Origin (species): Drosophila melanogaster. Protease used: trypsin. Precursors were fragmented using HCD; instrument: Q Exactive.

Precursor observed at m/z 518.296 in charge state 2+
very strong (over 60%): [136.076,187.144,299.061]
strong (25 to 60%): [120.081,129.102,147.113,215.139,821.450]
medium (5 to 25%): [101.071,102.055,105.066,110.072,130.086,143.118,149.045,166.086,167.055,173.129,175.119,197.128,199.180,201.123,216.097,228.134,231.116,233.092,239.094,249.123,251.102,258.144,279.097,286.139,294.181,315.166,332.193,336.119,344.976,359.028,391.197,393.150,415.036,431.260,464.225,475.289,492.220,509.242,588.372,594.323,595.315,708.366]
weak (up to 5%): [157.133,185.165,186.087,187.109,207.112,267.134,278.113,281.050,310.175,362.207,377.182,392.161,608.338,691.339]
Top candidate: SQLVSGVAFK
Match confidence: 50%
Other candidates: TLFIGNLEK via the M+1 peak (prob. 5%); another sequence or form (prob. 45%)
More than one peptide fits the precursor and some of the fragments.
Precursor neutral mass: 1034.577 Da
What each peak is (first sequence):
Q immonium	101.071
F immonium	120.081
y1-H2O	129.102
y1-NH3	130.086
y1	147.113
b2	216.097
y2	294.181
y6	608.338